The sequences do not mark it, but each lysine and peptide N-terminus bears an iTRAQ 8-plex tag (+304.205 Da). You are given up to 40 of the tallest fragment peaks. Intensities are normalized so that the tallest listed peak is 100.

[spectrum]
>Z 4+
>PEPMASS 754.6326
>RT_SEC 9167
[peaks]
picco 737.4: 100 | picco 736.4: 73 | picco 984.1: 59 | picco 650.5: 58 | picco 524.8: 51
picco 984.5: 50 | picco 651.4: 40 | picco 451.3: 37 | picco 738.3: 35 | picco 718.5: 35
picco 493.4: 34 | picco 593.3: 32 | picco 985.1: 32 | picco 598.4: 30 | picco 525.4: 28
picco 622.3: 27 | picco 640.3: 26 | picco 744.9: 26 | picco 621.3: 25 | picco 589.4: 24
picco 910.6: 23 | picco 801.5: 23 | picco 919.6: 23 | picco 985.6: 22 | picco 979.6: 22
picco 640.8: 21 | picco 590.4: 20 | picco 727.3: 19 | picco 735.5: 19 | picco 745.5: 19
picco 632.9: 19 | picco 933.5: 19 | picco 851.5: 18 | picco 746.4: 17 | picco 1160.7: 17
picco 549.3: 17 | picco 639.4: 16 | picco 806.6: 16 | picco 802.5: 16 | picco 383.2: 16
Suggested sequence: LEGGSSNVFSMFEQTQIQEFK at M+1 (confidence 55%) or LEGGSSNVFSMFEQTQIQ(deam)EFK (confidence 10%) or LEGGSSNVFSMFEQTQ(deam)IQEFK (confidence 10%) or LEGGSSN(deam)VFSMFEQTQIQEFK (confidence 5%)
Peaks accounted for (first sequence): [(451.3, "y(1)"), (598.4, "y(2)"), (632.9, "b(10)-H2O²⁺"), (727.3, "y(3)"), (801.5, "y(10)²⁺"), (910.6, "y(12)²⁺"), (984.1, "y(13)²⁺")]

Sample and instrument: The biological material was derived from Rattus norvegicus. Conditions of this sample: strain: Sprague Dawley; material: primary neonatal cardiomyocytes; treatment: anti-Flag immunoprecipitation; medium: DMEM/F12 with 10% fetal bovine serum; mixed conditions: 3 Flag-MEF2A transfected and 3 non-transfected control IPs. The protease here was trypsin. Peptides were fragmented with CID and the spectra were recorded on Orbitrap Fusion. Fragments were measured at unit resolution, so match them within 0.5 m/z.